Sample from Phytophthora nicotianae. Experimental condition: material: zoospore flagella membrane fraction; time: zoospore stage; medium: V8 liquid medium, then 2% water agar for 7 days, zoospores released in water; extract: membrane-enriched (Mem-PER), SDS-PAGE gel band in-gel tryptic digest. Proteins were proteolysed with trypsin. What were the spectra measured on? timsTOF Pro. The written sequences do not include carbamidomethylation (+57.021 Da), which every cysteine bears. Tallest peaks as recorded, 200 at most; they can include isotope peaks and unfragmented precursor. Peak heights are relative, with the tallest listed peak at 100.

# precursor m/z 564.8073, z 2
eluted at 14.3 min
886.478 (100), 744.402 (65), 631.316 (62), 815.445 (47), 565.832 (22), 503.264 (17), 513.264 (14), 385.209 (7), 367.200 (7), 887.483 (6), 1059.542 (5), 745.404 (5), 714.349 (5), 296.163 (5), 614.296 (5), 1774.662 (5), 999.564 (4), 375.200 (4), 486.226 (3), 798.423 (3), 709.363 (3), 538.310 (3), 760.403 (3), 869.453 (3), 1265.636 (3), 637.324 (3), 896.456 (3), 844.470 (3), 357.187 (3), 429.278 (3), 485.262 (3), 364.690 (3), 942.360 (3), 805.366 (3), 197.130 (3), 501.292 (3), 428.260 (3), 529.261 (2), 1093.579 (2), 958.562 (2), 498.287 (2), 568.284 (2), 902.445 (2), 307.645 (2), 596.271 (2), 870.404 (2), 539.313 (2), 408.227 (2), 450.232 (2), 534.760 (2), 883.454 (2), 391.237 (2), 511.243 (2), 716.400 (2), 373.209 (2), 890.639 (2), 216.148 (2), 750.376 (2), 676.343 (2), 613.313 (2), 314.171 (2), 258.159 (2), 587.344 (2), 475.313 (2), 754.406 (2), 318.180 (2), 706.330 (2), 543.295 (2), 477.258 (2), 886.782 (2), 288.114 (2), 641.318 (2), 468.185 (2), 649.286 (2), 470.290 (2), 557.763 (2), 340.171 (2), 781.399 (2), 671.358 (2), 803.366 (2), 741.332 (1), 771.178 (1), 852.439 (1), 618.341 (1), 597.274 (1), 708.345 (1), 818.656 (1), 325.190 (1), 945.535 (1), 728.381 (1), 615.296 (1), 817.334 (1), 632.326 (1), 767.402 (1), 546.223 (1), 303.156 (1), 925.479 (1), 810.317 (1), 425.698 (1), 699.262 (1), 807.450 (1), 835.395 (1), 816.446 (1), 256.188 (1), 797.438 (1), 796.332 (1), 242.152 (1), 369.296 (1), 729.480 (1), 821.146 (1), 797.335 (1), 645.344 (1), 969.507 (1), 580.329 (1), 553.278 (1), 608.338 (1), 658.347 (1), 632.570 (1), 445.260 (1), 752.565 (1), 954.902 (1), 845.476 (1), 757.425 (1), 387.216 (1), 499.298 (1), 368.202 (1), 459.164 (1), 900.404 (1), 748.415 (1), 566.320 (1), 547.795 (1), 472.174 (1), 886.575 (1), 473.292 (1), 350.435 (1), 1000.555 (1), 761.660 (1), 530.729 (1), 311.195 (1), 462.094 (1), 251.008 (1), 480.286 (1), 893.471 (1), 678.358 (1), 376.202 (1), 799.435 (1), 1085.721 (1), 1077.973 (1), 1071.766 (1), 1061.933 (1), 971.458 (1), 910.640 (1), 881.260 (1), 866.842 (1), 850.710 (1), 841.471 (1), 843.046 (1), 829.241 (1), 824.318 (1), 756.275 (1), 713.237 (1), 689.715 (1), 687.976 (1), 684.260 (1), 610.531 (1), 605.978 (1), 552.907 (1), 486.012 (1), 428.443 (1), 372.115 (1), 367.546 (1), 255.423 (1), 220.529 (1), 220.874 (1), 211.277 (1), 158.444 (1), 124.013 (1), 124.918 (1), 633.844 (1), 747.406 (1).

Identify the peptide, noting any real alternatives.
EIAALQQEAR - 0.99

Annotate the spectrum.
y8: 886.478
y6: 744.402
y5: 631.316
y7: 815.445
y4: 503.264
b4: 385.209
b4-H2O: 367.200
y8 iso1: 887.483
y6 iso1: 745.404
b3-H2O: 296.163
y5-NH3: 614.296
y9: 999.564
y3: 375.200
y4-NH3: 486.226
y7-NH3: 798.423
y8-NH3: 869.453
y3-H2O: 357.187
b5: 498.287
y5-NH3 2+: 307.645
y7 2+: 408.227
b8: 883.454
y5-H2O: 613.313
b3: 314.171
b7: 754.406
y5-NH3 iso1: 615.296
y7 iso1: 816.446
y7-H2O: 797.438
LQ internal: 242.152
b6-H2O: 608.338
b4-H2O iso1: 368.202
b5-H2O: 480.286
y3 iso1: 376.202

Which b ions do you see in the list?
b3, b4, b5, b7 and b8.

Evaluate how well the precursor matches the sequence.
Using the theoretical m/z of 564.8040, one obtains an error of +5.8 ppm.

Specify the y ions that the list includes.
y3, y4, y5, y6, y7, y8 and y9.